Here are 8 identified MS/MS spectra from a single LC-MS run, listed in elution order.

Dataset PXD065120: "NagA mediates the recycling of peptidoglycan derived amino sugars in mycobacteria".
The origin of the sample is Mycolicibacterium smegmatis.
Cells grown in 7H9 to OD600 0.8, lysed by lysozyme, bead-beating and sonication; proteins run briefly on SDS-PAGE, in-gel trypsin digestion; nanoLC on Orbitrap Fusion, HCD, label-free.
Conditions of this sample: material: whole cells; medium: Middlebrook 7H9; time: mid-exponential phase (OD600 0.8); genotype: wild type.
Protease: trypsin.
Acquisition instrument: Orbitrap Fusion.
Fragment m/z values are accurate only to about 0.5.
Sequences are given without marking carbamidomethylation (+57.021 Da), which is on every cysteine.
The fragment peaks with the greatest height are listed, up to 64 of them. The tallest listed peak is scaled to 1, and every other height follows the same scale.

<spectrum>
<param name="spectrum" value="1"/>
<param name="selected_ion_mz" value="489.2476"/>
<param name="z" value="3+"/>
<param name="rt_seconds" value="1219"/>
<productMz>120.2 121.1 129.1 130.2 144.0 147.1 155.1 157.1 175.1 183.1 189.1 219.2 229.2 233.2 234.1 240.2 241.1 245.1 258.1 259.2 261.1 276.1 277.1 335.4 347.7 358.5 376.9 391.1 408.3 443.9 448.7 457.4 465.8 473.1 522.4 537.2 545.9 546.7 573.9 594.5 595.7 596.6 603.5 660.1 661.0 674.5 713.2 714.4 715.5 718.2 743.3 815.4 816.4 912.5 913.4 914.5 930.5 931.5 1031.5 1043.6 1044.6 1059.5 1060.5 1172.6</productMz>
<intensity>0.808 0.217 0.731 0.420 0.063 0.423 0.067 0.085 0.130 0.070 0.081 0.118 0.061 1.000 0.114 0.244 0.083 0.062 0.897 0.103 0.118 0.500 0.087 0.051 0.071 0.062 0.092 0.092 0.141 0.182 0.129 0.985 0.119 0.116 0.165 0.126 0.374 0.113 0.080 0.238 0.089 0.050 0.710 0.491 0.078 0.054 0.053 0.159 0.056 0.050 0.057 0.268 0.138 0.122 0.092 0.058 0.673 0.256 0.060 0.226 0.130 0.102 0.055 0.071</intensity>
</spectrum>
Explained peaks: a2 (233.2), immonium F (120.2), y1-H2O (129.1), y10^2+ (603.5), y2 (276.1), y11^2+ (660.1), y1 (147.1), y9^2+ (545.9), y10-H2O^2+ (594.5), b2 (261.1), y3 (391.1), b10-H2O (1172.6), b6-H2O (743.3)
Ranked matches:
1) FLDTKRENADEK (confidence 0.90)
Error: +0.1 ppm
Matched intensity: 41%
Bond coverage: 6 of 11
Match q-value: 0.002

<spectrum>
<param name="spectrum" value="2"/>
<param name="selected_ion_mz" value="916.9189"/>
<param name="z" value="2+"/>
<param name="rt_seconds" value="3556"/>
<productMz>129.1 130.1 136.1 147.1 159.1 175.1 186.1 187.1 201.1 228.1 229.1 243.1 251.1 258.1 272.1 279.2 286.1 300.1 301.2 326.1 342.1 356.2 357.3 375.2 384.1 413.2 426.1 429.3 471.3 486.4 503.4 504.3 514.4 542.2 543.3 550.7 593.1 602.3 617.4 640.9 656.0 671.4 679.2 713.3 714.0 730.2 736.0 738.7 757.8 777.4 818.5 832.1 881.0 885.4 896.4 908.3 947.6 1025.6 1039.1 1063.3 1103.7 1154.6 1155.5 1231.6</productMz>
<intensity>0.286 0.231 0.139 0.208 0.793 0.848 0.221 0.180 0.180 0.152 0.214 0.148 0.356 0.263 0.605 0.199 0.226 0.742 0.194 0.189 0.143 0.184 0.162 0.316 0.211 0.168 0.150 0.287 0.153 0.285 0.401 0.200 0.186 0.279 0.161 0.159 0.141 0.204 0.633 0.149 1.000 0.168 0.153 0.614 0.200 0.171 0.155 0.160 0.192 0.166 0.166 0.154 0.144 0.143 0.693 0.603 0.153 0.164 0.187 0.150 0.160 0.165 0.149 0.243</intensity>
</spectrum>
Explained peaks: y11^2+ (656.0), y1 (175.1), y8 (896.4), y12^2+ (713.3), prec-H2O^2+ (908.3), y5 (503.4), a2 (251.1), b9 (1231.6), y2-NH3 (229.1), y6 (602.3), b2 (279.2), y10 (1154.6), y9 (1025.6), b5 (679.2), y2-H2O (228.1), y10 isotope (1155.5), immonium Y (136.1)
Ranked matches:
1) MFEDREEYMVASVAR (confidence 0.99)
Error: -0.0 ppm
Matched intensity: 37%
Bond coverage: 9 of 14
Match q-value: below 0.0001

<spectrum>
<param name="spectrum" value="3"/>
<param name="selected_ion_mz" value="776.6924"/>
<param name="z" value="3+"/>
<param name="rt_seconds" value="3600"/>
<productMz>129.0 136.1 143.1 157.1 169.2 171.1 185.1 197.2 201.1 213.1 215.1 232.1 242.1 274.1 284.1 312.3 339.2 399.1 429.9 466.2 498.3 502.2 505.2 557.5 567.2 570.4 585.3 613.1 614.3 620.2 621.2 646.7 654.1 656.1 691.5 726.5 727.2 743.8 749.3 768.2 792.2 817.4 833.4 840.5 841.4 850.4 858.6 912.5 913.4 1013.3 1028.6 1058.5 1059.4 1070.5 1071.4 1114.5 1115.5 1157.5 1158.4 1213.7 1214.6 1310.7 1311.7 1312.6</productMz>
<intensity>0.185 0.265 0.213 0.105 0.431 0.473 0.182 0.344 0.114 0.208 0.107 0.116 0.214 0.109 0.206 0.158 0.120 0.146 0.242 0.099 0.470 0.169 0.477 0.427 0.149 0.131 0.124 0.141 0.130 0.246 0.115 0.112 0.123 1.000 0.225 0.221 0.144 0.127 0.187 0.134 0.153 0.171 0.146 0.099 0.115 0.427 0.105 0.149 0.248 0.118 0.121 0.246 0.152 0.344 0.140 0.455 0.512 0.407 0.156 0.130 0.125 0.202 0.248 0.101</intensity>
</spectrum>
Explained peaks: y5 (505.2), y8 (850.4), b5 (557.5), y11 (1157.5), y10 (1070.5), immonium Y (136.1), b10 (1058.5), y6 (620.2), b8^2+ (429.9), y7 (749.3), b2 (185.1), y11 isotope (1158.4), b10 isotope (1059.4), b17^2+ or b9-NH3 (912.5), y10 isotope (1071.4), y11-H2O^2+ (570.4), y9 (1013.3), y2 (232.1), b8-NH3 (841.4), y6 isotope (621.2), y2-NH3 (215.1), b8 (858.6), b8-H2O (840.5)
Ranked matches:
1) ALKEDPGFAEISGYTEDSGEGR (confidence 0.99)
Error: +0.0 ppm
Matched intensity: 35%
Bond coverage: 12 of 21
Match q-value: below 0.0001

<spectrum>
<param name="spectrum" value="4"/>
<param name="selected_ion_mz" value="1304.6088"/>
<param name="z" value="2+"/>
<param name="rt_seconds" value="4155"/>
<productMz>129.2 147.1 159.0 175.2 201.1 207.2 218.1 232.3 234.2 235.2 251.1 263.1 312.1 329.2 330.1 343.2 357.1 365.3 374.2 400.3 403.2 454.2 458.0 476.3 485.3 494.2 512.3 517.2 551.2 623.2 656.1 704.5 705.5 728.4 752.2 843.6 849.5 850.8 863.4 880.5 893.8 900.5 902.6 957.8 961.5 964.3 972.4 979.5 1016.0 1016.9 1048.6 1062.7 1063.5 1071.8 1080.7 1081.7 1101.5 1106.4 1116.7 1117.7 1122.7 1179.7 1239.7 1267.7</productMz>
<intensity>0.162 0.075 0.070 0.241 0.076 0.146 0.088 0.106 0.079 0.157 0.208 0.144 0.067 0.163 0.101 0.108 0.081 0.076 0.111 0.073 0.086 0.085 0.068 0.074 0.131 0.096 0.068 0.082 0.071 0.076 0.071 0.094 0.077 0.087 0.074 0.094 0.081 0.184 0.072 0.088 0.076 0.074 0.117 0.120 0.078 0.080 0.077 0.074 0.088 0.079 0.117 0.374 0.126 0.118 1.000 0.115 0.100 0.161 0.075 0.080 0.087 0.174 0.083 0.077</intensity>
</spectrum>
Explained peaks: y19^2+ (1062.7), b2 (251.1), y21^2+ (1179.7), y1-H2O (129.2), b4 (485.3), y9-H2O (1101.5), y4 (494.2), y2 (218.1), b9-NH3 (961.5), y8 (972.4), y2-NH3 (201.1), y5 (623.2), y3 (365.3), y1 (147.1), y4-H2O (476.3)
Ranked matches:
1) LHPHPPQGNPLGEDFDYAEEFAK (confidence 0.90)
Error: +0.0 ppm
Matched intensity: 24%
Bond coverage: 8 of 22
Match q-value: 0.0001

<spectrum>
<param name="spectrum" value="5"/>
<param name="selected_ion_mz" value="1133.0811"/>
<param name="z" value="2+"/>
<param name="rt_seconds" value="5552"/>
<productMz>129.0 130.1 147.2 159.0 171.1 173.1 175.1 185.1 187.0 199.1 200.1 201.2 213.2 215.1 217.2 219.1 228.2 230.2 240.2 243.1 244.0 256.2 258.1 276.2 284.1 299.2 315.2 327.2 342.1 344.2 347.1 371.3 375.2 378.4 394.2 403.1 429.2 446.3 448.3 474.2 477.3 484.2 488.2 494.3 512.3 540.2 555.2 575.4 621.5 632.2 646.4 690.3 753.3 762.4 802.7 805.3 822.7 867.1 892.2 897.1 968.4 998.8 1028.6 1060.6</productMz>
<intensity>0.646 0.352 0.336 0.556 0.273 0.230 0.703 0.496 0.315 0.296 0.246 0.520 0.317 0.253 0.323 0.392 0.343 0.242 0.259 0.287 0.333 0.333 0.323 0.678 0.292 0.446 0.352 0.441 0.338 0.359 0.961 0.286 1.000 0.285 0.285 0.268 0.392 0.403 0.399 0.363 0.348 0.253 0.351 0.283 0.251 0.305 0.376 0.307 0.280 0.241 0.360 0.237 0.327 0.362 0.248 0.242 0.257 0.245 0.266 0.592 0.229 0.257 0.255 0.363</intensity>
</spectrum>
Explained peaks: b4 (375.2), b3 (276.2), y1-H2O (129.0), immonium W (159.0), b2-H2O (201.2), y4 (448.3), b2 (219.1), b5 (474.2), y9 (1060.6), y6 (762.4), y1 (147.2), b3-H2O (258.1), b6 (621.5), a7 (690.3)
Ranked matches:
1) FAGVVFPGETLSANIWKEDGK (confidence 0.90)
Error: -0.0 ppm
Matched intensity: 28%
Bond coverage: 9 of 20
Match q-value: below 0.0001

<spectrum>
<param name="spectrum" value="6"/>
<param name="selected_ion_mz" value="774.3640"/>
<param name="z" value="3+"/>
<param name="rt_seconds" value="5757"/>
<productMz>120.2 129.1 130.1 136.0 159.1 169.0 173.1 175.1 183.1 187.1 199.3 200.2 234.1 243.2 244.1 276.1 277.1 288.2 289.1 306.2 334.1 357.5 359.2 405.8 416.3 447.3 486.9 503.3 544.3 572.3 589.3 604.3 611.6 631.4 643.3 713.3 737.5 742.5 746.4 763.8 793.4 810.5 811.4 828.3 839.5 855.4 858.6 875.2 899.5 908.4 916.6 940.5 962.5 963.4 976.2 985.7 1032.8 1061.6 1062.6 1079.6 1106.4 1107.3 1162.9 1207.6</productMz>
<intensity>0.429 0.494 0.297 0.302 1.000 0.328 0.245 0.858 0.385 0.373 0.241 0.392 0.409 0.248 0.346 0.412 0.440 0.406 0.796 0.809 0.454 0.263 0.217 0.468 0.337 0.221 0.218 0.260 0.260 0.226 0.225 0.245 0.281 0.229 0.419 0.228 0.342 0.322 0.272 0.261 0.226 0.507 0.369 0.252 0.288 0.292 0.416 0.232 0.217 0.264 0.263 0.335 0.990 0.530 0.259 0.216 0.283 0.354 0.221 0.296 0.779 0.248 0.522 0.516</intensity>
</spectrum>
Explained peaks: immonium W (159.1), y1 (175.1), a2 (306.2), y10 (1207.6), b2 (334.1), immonium F (120.2), y3 (416.3), immonium Y (136.0), y8 (1079.6), y7 (916.6), y13^2+ (763.8), y4 (544.3), y14^2+ (828.3), y10^2+ (604.3), y7-NH3 (899.5)
Ranked matches:
1) WFWFEGNFGAYEENKIQR (confidence 0.99)
Error: +0.0 ppm
Matched intensity: 27%
Bond coverage: 9 of 17
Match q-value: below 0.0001

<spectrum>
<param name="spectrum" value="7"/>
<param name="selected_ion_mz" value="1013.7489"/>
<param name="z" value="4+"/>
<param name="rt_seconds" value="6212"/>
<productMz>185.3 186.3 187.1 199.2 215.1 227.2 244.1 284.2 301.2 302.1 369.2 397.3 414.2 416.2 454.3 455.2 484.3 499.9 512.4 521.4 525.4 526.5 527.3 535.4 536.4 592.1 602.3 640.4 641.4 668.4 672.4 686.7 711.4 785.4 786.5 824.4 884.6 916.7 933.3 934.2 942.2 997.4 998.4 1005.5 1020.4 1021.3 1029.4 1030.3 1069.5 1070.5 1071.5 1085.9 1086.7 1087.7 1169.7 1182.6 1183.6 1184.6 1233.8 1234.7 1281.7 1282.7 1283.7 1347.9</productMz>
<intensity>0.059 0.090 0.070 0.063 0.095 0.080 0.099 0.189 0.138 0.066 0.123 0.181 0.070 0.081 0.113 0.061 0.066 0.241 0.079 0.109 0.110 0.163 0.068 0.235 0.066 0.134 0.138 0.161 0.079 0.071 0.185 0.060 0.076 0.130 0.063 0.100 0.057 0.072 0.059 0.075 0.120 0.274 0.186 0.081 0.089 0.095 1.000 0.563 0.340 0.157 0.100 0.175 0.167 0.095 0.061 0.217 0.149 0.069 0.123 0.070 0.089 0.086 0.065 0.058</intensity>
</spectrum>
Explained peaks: y19^2+ (1029.4), b10 (1069.5), b9^2+ (499.9), b10^2+ (535.4), b11 (1182.6), y6 (672.4), y20^2+ (1085.9), y10 (1086.7), a6 (640.4), b10 isotope (1070.5), b11 isotope (1183.6), y5^2+ (301.2), b11^2+ (592.1), y7 (785.4), y11 (1233.8), b18^2+ (942.2), y4 (454.3), b5 (521.4), y23^3+ (824.4), y10 isotope (1087.7), a2 (186.3), b12 (1281.7), b12 isotope (1282.7), b6 (668.4), y11 isotope (1234.7), y7 isotope (786.5), y19^3+ (686.7)
Ranked matches:
1) NVGHLM(ox)TNDAIVDADGNEIPEGIQDALFTSLIAM(ox)HGLK (confidence 0.90)
Error: -0.0 ppm
Matched intensity: 54%
Bond coverage: 15 of 37
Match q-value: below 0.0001

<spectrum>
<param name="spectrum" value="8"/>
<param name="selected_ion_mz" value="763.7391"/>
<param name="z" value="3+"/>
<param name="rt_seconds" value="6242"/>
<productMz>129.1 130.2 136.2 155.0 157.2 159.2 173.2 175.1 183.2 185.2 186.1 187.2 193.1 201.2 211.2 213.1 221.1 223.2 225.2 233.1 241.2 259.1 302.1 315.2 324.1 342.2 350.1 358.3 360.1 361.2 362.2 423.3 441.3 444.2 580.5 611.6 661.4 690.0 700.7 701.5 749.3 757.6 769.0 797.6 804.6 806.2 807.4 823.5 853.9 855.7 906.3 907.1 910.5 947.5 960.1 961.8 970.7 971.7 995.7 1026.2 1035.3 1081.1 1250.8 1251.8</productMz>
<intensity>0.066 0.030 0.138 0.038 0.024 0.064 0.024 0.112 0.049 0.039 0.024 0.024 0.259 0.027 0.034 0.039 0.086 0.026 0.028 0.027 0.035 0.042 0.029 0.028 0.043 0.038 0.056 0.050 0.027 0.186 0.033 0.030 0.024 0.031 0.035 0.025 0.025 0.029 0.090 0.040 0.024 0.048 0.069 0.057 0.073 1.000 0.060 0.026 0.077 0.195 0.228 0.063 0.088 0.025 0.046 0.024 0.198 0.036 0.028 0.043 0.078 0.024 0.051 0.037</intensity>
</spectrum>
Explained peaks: y13^2+ (806.2), a2 (193.1), y15^2+ (906.3), y16^2+ (970.7), y14^2+ (855.7), y2 (361.2), immonium Y (136.2), y1 (175.1), y11^2+ (700.7), b2 (221.1), y17^2+ (1035.3), immonium W (159.2), b3 (350.1), y12^2+ (757.6), y2 isotope (362.2)
Ranked matches:
1) GYEETVPLFVNALRPIEWR (confidence 0.99)
Error: +0.1 ppm
Matched intensity: 60%
Bond coverage: 9 of 18
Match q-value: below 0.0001